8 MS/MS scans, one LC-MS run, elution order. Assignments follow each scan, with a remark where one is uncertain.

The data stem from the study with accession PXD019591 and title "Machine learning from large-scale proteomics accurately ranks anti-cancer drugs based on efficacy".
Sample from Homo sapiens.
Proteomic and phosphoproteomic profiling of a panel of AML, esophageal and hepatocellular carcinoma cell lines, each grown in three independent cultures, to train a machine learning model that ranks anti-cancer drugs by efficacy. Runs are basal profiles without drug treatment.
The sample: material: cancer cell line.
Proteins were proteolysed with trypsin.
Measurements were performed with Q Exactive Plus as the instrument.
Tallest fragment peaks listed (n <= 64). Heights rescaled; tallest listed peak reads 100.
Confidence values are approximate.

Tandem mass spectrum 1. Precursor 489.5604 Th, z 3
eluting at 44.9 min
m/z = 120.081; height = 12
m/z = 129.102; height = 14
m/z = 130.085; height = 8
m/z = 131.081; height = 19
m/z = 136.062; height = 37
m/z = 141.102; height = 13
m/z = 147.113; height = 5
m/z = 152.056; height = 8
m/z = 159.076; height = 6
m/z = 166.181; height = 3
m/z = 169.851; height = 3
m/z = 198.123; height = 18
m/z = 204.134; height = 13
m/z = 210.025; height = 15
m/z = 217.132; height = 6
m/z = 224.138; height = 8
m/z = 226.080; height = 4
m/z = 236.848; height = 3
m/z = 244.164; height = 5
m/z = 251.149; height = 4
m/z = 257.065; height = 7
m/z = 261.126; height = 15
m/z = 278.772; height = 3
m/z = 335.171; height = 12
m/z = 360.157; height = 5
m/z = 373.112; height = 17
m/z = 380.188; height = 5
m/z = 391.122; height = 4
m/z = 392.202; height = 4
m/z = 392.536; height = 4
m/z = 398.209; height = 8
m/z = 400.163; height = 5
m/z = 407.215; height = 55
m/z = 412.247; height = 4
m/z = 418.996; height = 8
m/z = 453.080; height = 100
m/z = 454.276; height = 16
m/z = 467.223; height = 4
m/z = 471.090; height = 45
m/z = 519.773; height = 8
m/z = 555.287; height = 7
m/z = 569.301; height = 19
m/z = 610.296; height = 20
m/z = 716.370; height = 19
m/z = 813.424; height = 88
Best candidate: ASQT[+79.9663]SVPFDHLGK
Certainty: weak
Could also be: ASQTS[+79.9663]VPFDHLGK [weak]; AS[+79.9663]QTSVPFDHLGK [very weak]
From protein: Casein kinase I isoform epsilon (CSNK1E, P49674) | Measured neutral mass: 1465.659 Da
Fragment matches, taking the likeliest candidate:
m/z = 120.081; height = 12; label = immonium F
m/z = 129.102; height = 14; label = y1-H2O
m/z = 130.085; height = 8; label = y1-NH3
m/z = 131.081; height = 19; label = a2
m/z = 136.062; height = 37; label = unknown
m/z = 141.102; height = 13; label = unknown
m/z = 147.113; height = 5; label = y1
m/z = 152.056; height = 8; label = unknown
m/z = 159.076; height = 6; label = b2
m/z = 166.181; height = 3; label = unknown
m/z = 169.851; height = 3; label = unknown
m/z = 198.123; height = 18; label = unknown
m/z = 204.134; height = 13; label = y2
m/z = 210.025; height = 15; label = unknown
m/z = 217.132; height = 6; label = unknown
m/z = 224.138; height = 8; label = unknown
m/z = 226.080; height = 4; label = unknown
m/z = 236.848; height = 3; label = unknown
m/z = 244.164; height = 5; label = unknown
m/z = 251.149; height = 4; label = unknown
m/z = 257.065; height = 7; label = unknown
m/z = 261.126; height = 15; label = unknown
m/z = 278.772; height = 3; label = unknown
m/z = 335.171; height = 12; label = unknown
m/z = 360.157; height = 5; label = PFD internal
m/z = 373.112; height = 17; label = unknown
m/z = 380.188; height = 5; label = unknown
m/z = 391.122; height = 4; label = unknown
m/z = 392.202; height = 4; label = unknown
m/z = 392.536; height = 4; label = unknown
m/z = 398.209; height = 8; label = y7-H2O²⁺
m/z = 400.163; height = 5; label = FDH internal
m/z = 407.215; height = 55; label = y7²⁺
m/z = 412.247; height = 4; label = unknown
m/z = 418.996; height = 8; label = unknown
m/z = 453.080; height = 100; label = unknown
m/z = 454.276; height = 16; label = y4
m/z = 467.223; height = 4; label = unknown
m/z = 471.090; height = 45; label = unknown
m/z = 519.773; height = 8; label = unknown
m/z = 555.287; height = 7; label = unknown
m/z = 569.301; height = 19; label = y5
m/z = 610.296; height = 20; label = PFDHL internal
m/z = 716.370; height = 19; label = y6
m/z = 813.424; height = 88; label = y7

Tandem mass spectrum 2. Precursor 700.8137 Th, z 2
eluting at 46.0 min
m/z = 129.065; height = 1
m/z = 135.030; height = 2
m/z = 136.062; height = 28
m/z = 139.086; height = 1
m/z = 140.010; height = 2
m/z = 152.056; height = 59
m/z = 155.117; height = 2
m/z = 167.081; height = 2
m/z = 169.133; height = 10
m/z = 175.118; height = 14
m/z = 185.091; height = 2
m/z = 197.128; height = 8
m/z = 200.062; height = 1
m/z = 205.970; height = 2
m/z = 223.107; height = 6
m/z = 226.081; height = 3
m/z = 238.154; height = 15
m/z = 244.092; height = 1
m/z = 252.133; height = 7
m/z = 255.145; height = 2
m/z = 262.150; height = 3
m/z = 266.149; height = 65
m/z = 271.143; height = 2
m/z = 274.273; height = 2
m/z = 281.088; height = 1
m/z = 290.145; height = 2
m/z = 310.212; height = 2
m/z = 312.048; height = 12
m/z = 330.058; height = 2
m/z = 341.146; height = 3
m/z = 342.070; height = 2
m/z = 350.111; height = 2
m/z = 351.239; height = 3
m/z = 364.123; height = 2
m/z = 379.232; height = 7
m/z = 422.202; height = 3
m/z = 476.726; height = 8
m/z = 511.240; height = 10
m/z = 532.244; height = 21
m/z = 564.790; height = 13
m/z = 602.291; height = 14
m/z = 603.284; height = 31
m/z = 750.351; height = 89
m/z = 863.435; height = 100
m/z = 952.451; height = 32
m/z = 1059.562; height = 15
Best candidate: SSS[+79.9663]PVIFAGGQDR
Certainty: strong
Modifications: phosphorylation on S3 | From protein: Poly(rC)-binding protein 2 (PCBP2, Q15366) | Measured neutral mass: 1399.613 Da
Fragment matches:
m/z = 129.065; height = 1; label = AG internal
m/z = 135.030; height = 2; label = unknown
m/z = 136.062; height = 28; label = unknown
m/z = 139.086; height = 1; label = unknown
m/z = 140.010; height = 2; label = unknown
m/z = 152.056; height = 59; label = unknown
m/z = 155.117; height = 2; label = unknown
m/z = 167.081; height = 2; label = unknown
m/z = 169.133; height = 10; label = PV-CO internal
m/z = 175.118; height = 14; label = y1
m/z = 185.091; height = 2; label = unknown
m/z = 197.128; height = 8; label = PV internal
m/z = 200.062; height = 1; label = unknown
m/z = 205.970; height = 2; label = unknown
m/z = 223.107; height = 6; label = unknown
m/z = 226.081; height = 3; label = unknown
m/z = 238.154; height = 15; label = unknown
m/z = 244.092; height = 1; label = b3-H3PO4
m/z = 252.133; height = 7; label = unknown
m/z = 255.145; height = 2; label = unknown
m/z = 262.150; height = 3; label = unknown
m/z = 266.149; height = 65; label = unknown
m/z = 271.143; height = 2; label = unknown
m/z = 274.273; height = 2; label = unknown
m/z = 281.088; height = 1; label = unknown
m/z = 290.145; height = 2; label = y2
m/z = 310.212; height = 2; label = PVI internal
m/z = 312.048; height = 12; label = unknown
m/z = 330.058; height = 2; label = unknown
m/z = 341.146; height = 3; label = b4-H3PO4
m/z = 342.070; height = 2; label = b3
m/z = 350.111; height = 2; label = unknown
m/z = 351.239; height = 3; label = unknown
m/z = 364.123; height = 2; label = S[+79.9663]PV internal
m/z = 379.232; height = 7; label = unknown
m/z = 422.202; height = 3; label = unknown
m/z = 476.726; height = 8; label = unknown
m/z = 511.240; height = 10; label = unknown
m/z = 532.244; height = 21; label = y5
m/z = 564.790; height = 13; label = y11-H3PO4²⁺
m/z = 602.291; height = 14; label = unknown
m/z = 603.284; height = 31; label = y6
m/z = 750.351; height = 89; label = y7
m/z = 863.435; height = 100; label = y8
m/z = 952.451; height = 32; label = unknown
m/z = 1059.562; height = 15; label = y10

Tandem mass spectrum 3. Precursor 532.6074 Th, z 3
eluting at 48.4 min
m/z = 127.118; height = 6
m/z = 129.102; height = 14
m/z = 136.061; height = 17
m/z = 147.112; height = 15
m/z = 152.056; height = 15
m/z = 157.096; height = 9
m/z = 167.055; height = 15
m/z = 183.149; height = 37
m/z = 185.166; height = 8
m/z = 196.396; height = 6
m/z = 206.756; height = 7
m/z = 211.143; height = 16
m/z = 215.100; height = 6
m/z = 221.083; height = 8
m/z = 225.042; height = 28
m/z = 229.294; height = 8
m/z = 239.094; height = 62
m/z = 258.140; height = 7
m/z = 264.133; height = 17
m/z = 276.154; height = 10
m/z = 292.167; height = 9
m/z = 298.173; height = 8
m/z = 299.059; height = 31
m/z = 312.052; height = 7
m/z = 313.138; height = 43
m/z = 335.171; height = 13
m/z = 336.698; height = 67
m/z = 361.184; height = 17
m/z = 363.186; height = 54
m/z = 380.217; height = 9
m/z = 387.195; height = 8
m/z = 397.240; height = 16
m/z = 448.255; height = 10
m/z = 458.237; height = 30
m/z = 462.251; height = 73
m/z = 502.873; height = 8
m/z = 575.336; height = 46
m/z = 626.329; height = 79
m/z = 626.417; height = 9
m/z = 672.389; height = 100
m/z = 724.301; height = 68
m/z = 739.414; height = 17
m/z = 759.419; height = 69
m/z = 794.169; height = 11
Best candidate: KYS[+79.9663]PPAISPLVSEK
Certainty: very strong
Modifications: phosphorylation on S3 | From protein: Ubiquitin carboxyl-terminal hydrolase 10 (USP10, Q14694) | Measured neutral mass: 1594.800 Da
Fragment matches:
m/z = 127.118; height = 6; label = unknown
m/z = 129.102; height = 14; label = y1-H2O
m/z = 136.061; height = 17; label = unknown
m/z = 147.112; height = 15; label = y1
m/z = 152.056; height = 15; label = unknown
m/z = 157.096; height = 9; label = unknown
m/z = 167.055; height = 15; label = unknown
m/z = 183.149; height = 37; label = PL-CO internal
m/z = 185.166; height = 8; label = unknown
m/z = 196.396; height = 6; label = unknown
m/z = 206.756; height = 7; label = unknown
m/z = 211.143; height = 16; label = PL internal
m/z = 215.100; height = 6; label = unknown
m/z = 221.083; height = 8; label = unknown
m/z = 225.042; height = 28; label = unknown
m/z = 229.294; height = 8; label = unknown
m/z = 239.094; height = 62; label = unknown
m/z = 258.140; height = 7; label = y2-H2O
m/z = 264.133; height = 17; label = unknown
m/z = 276.154; height = 10; label = y2
m/z = 292.167; height = 9; label = b2
m/z = 298.173; height = 8; label = ISP internal
m/z = 299.059; height = 31; label = unknown
m/z = 312.052; height = 7; label = unknown
m/z = 313.138; height = 43; label = unknown
m/z = 335.171; height = 13; label = unknown
m/z = 336.698; height = 67; label = y6²⁺
m/z = 361.184; height = 17; label = b3-H3PO4
m/z = 363.186; height = 54; label = y3
m/z = 380.217; height = 9; label = y7²⁺
m/z = 387.195; height = 8; label = unknown
m/z = 397.240; height = 16; label = SPLV internal
m/z = 448.255; height = 10; label = unknown
m/z = 458.237; height = 30; label = b4-H3PO4
m/z = 462.251; height = 73; label = y4
m/z = 502.873; height = 8; label = unknown
m/z = 575.336; height = 46; label = y5
m/z = 626.329; height = 79; label = b6-H3PO4
m/z = 626.417; height = 9; label = unknown
m/z = 672.389; height = 100; label = y6
m/z = 724.301; height = 68; label = b6
m/z = 739.414; height = 17; label = b7-H3PO4
m/z = 759.419; height = 69; label = y7
m/z = 794.169; height = 11; label = unknown

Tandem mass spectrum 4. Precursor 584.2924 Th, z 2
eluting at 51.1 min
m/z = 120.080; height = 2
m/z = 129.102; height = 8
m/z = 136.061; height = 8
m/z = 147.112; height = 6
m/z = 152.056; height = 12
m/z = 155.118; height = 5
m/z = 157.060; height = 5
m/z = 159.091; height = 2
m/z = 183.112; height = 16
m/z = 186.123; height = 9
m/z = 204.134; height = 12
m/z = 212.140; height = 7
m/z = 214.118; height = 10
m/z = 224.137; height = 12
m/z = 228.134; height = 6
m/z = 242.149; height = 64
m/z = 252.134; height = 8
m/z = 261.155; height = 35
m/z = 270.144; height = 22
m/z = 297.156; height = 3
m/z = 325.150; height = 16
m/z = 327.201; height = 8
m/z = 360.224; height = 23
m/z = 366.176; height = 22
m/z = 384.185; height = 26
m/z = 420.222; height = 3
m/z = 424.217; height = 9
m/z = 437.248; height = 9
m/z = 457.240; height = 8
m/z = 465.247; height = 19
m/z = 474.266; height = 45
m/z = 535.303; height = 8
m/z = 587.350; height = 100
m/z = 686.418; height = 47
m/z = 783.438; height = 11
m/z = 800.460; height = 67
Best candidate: SS[+79.9663]LNVLNVGGK
Certainty: moderate
Could also be: S[+79.9663]SLNVLNVGGK [very weak]
Measured neutral mass: 1166.570 Da
Fragment matches, taking the likeliest candidate:
m/z = 120.080; height = 2; label = unknown
m/z = 129.102; height = 8; label = y1-H2O
m/z = 136.061; height = 8; label = unknown
m/z = 147.112; height = 6; label = y1
m/z = 152.056; height = 12; label = unknown
m/z = 155.118; height = 5; label = unknown
m/z = 157.060; height = 5; label = b2-H3PO4
m/z = 159.091; height = 2; label = unknown
m/z = 183.112; height = 16; label = unknown
m/z = 186.123; height = 9; label = y2-H2O
m/z = 204.134; height = 12; label = y2
m/z = 212.140; height = 7; label = unknown
m/z = 214.118; height = 10; label = NV internal
m/z = 224.137; height = 12; label = unknown
m/z = 228.134; height = 6; label = LN internal
m/z = 242.149; height = 64; label = unknown
m/z = 252.134; height = 8; label = unknown
m/z = 261.155; height = 35; label = y3
m/z = 270.144; height = 22; label = b3-H3PO4
m/z = 297.156; height = 3; label = unknown
m/z = 325.150; height = 16; label = unknown
m/z = 327.201; height = 8; label = LNV internal
m/z = 360.224; height = 23; label = y4
m/z = 366.176; height = 22; label = unknown
m/z = 384.185; height = 26; label = b4-H3PO4
m/z = 420.222; height = 3; label = unknown
m/z = 424.217; height = 9; label = unknown
m/z = 437.248; height = 9; label = unknown
m/z = 457.240; height = 8; label = y5-NH3
m/z = 465.247; height = 19; label = unknown
m/z = 474.266; height = 45; label = y5
m/z = 535.303; height = 8; label = precursor-H3PO4²⁺
m/z = 587.350; height = 100; label = y6
m/z = 686.418; height = 47; label = y7
m/z = 783.438; height = 11; label = y8-NH3
m/z = 800.460; height = 67; label = y8

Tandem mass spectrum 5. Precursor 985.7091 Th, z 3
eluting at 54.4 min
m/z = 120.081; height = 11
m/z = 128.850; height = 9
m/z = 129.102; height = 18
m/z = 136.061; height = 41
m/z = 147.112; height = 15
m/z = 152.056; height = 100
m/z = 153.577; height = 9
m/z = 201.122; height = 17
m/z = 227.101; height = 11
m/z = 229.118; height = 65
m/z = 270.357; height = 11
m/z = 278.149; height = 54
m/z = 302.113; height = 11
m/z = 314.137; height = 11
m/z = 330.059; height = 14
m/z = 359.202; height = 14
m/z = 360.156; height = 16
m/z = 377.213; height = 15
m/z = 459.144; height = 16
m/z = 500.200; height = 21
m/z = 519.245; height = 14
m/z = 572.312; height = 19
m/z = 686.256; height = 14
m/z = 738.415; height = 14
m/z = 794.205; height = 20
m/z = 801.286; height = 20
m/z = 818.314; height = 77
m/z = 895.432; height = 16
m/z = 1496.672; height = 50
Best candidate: VEMMS[+79.9663]EAALN[+0.9840]GNGDDLNNYDSDDQEK
Certainty: very weak
Could also be: VEMMS[+79.9663]EAALNGN[+0.9840]GDDLNNYDSDDQEK [very weak]; VEMMSEAALNGNGDDLNNYDS[+79.9663]DDQEK isolated at M+1 [very weak]; VEMMS[+79.9663]EAALNGNGDDLNN[+0.9840]YDSDDQEK [very weak]
Measured neutral mass: 2954.105 Da
Fragment matches, taking the likeliest candidate:
m/z = 120.081; height = 11; label = unknown
m/z = 128.850; height = 9; label = unknown
m/z = 129.102; height = 18; label = y1-H2O
m/z = 136.061; height = 41; label = unknown
m/z = 147.112; height = 15; label = y1
m/z = 152.056; height = 100; label = unknown
m/z = 153.577; height = 9; label = unknown
m/z = 201.122; height = 17; label = a2
m/z = 227.101; height = 11; label = unknown
m/z = 229.118; height = 65; label = b2
m/z = 270.357; height = 11; label = unknown
m/z = 278.149; height = 54; label = unknown
m/z = 302.113; height = 11; label = unknown
m/z = 314.137; height = 11; label = unknown
m/z = 330.059; height = 14; label = unknown
m/z = 359.202; height = 14; label = unknown
m/z = 360.156; height = 16; label = b3
m/z = 377.213; height = 15; label = unknown
m/z = 459.144; height = 16; label = unknown
m/z = 500.200; height = 21; label = y8²⁺
m/z = 519.245; height = 14; label = y4
m/z = 572.312; height = 19; label = unknown
m/z = 686.256; height = 14; label = unknown
m/z = 738.415; height = 14; label = unknown
m/z = 794.205; height = 20; label = unknown
m/z = 801.286; height = 20; label = unknown
m/z = 818.314; height = 77; label = y7-H2O
m/z = 895.432; height = 16; label = unknown
m/z = 1496.672; height = 50; label = unknown

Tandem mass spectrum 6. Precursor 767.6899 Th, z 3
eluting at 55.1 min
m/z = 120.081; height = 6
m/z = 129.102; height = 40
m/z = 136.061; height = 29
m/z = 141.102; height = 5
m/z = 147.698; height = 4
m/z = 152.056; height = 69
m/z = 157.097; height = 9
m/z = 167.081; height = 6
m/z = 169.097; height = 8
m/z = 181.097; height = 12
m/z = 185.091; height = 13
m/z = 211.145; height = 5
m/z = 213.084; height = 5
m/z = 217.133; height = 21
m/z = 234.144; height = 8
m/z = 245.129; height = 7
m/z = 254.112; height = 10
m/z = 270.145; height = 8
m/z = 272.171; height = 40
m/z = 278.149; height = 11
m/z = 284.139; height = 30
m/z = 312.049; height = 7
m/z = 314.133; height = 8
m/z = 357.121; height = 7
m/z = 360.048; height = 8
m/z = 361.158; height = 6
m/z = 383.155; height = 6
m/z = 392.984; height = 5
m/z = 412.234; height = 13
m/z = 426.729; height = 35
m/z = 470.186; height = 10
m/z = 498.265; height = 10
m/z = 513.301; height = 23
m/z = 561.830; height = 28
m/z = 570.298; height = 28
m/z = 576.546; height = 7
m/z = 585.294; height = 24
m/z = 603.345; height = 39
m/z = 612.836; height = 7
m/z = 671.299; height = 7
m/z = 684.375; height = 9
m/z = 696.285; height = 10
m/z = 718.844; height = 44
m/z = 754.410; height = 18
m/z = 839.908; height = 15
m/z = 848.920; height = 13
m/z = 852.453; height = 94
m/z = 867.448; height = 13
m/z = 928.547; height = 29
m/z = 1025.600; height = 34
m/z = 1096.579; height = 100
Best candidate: SPSES[+79.9663]PEPWKPFPAVSPEPR
Certainty: weak
Could also be: S[+79.9663]PSESPEPWKPFPAVSPEPR [very weak]; SPS[+79.9663]ESPEPWKPFPAVSPEPR [very weak]
From protein: Chromosome alignment-maintaining phosphoprotein 1 (CHAMP1, Q96JM3) | Measured neutral mass: 2300.048 Da
Fragment matches, taking the likeliest candidate:
m/z = 120.081; height = 6; label = immonium F
m/z = 129.102; height = 40; label = unknown
m/z = 136.061; height = 29; label = unknown
m/z = 141.102; height = 5; label = PA-CO internal
m/z = 147.698; height = 4; label = unknown
m/z = 152.056; height = 69; label = unknown
m/z = 157.097; height = 9; label = a2
m/z = 167.081; height = 6; label = b2-H2O
m/z = 169.097; height = 8; label = PA internal
m/z = 181.097; height = 12; label = unknown
m/z = 185.091; height = 13; label = b2
m/z = 211.145; height = 5; label = unknown
m/z = 213.084; height = 5; label = unknown
m/z = 217.133; height = 21; label = PF-CO internal
m/z = 234.144; height = 8; label = unknown
m/z = 245.129; height = 7; label = PF internal
m/z = 254.112; height = 10; label = b3-H2O
m/z = 270.145; height = 8; label = unknown
m/z = 272.171; height = 40; label = y2
m/z = 278.149; height = 11; label = unknown
m/z = 284.139; height = 30; label = PW internal
m/z = 312.049; height = 7; label = unknown
m/z = 314.133; height = 8; label = PSE internal
m/z = 357.121; height = 7; label = unknown
m/z = 360.048; height = 8; label = unknown
m/z = 361.158; height = 6; label = unknown
m/z = 383.155; height = 6; label = b4-H2O
m/z = 392.984; height = 5; label = unknown
m/z = 412.234; height = 13; label = PWK internal
m/z = 426.729; height = 35; label = y8²⁺
m/z = 470.186; height = 10; label = b5-H3PO4
m/z = 498.265; height = 10; label = y4
m/z = 513.301; height = 23; label = unknown
m/z = 561.830; height = 28; label = unknown
m/z = 570.298; height = 28; label = unknown
m/z = 576.546; height = 7; label = unknown
m/z = 585.294; height = 24; label = y5
m/z = 603.345; height = 39; label = unknown
m/z = 612.836; height = 7; label = y11²⁺
m/z = 671.299; height = 7; label = unknown
m/z = 684.375; height = 9; label = y6
m/z = 696.285; height = 10; label = b7-H3PO4
m/z = 718.844; height = 44; label = unknown
m/z = 754.410; height = 18; label = y13²⁺
m/z = 839.908; height = 15; label = unknown
m/z = 848.920; height = 13; label = unknown
m/z = 852.453; height = 94; label = y8
m/z = 867.448; height = 13; label = y15²⁺
m/z = 928.547; height = 29; label = unknown
m/z = 1025.600; height = 34; label = unknown
m/z = 1096.579; height = 100; label = y10

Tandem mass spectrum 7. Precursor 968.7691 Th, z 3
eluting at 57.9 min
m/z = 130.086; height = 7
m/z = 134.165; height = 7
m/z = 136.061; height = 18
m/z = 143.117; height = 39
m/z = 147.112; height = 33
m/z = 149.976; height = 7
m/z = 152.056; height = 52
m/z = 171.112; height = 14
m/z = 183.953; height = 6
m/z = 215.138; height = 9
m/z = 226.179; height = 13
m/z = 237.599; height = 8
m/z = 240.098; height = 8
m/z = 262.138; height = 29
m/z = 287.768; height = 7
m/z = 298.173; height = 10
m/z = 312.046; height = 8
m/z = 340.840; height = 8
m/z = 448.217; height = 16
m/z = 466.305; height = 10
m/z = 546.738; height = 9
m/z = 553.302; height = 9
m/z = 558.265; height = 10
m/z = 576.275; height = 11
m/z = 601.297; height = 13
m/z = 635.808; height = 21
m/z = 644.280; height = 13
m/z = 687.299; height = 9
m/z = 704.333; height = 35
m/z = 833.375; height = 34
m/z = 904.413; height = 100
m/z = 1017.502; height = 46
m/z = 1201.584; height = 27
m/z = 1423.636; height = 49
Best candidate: GILTVAEHDDQEDIS[+79.9663]PSLAEQQWDK
Certainty: very strong
Modifications: phosphorylation on S15 | From protein: Glycerol-3-phosphate acyltransferase 1, mitochondrial (GPAM, Q9HCL2) | Measured neutral mass: 2903.285 Da
Fragment matches:
m/z = 130.086; height = 7; label = y1-NH3
m/z = 134.165; height = 7; label = unknown
m/z = 136.061; height = 18; label = unknown
m/z = 143.117; height = 39; label = a2
m/z = 147.112; height = 33; label = y1
m/z = 149.976; height = 7; label = unknown
m/z = 152.056; height = 52; label = unknown
m/z = 171.112; height = 14; label = b2
m/z = 183.953; height = 6; label = unknown
m/z = 215.138; height = 9; label = LT internal
m/z = 226.179; height = 13; label = unknown
m/z = 237.599; height = 8; label = unknown
m/z = 240.098; height = 8; label = unknown
m/z = 262.138; height = 29; label = y2
m/z = 287.768; height = 7; label = unknown
m/z = 298.173; height = 10; label = PSL internal
m/z = 312.046; height = 8; label = unknown
m/z = 340.840; height = 8; label = unknown
m/z = 448.217; height = 16; label = y3
m/z = 466.305; height = 10; label = b5-H2O
m/z = 546.738; height = 9; label = unknown
m/z = 553.302; height = 9; label = unknown
m/z = 558.265; height = 10; label = y4-H2O
m/z = 576.275; height = 11; label = y4
m/z = 601.297; height = 13; label = y10²⁺
m/z = 635.808; height = 21; label = y11-H3PO4²⁺
m/z = 644.280; height = 13; label = unknown
m/z = 687.299; height = 9; label = unknown
m/z = 704.333; height = 35; label = y5
m/z = 833.375; height = 34; label = y6
m/z = 904.413; height = 100; label = y7
m/z = 1017.502; height = 46; label = y8
m/z = 1201.584; height = 27; label = y10
m/z = 1423.636; height = 49; label = b13

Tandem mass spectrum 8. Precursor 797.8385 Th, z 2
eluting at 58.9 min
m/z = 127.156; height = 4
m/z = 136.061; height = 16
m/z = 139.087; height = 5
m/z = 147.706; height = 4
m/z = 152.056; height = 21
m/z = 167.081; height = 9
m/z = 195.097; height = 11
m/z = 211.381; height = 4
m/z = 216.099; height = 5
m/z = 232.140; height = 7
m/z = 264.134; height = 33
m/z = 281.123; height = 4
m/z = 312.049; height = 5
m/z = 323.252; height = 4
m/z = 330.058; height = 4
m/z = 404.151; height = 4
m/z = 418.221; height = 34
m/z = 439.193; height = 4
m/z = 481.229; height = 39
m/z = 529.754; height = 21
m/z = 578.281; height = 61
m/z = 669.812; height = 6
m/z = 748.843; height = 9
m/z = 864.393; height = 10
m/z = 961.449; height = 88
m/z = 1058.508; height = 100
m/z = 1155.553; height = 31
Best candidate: GTNS[+79.9663]PPPPFSDWGR
Certainty: strong
Modifications: phosphorylation on S4 | From protein: F-box only protein 4 (FBXO4, Q9UKT5) | Measured neutral mass: 1593.662 Da
Fragment matches:
m/z = 127.156; height = 4; label = unknown
m/z = 136.061; height = 16; label = unknown
m/z = 139.087; height = 5; label = unknown
m/z = 147.706; height = 4; label = unknown
m/z = 152.056; height = 21; label = unknown
m/z = 167.081; height = 9; label = unknown
m/z = 195.097; height = 11; label = unknown
m/z = 211.381; height = 4; label = unknown
m/z = 216.099; height = 5; label = TN internal
m/z = 232.140; height = 7; label = y2
m/z = 264.134; height = 33; label = unknown
m/z = 281.123; height = 4; label = unknown
m/z = 312.049; height = 5; label = unknown
m/z = 323.252; height = 4; label = unknown
m/z = 330.058; height = 4; label = unknown
m/z = 404.151; height = 4; label = unknown
m/z = 418.221; height = 34; label = y3
m/z = 439.193; height = 4; label = b5-H3PO4
m/z = 481.229; height = 39; label = y8²⁺
m/z = 529.754; height = 21; label = y9²⁺
m/z = 578.281; height = 61; label = y10²⁺
m/z = 669.812; height = 6; label = y12-H3PO4²⁺
m/z = 748.843; height = 9; label = precursor-H3PO4²⁺
m/z = 864.393; height = 10; label = y7
m/z = 961.449; height = 88; label = y8
m/z = 1058.508; height = 100; label = y9
m/z = 1155.553; height = 31; label = y10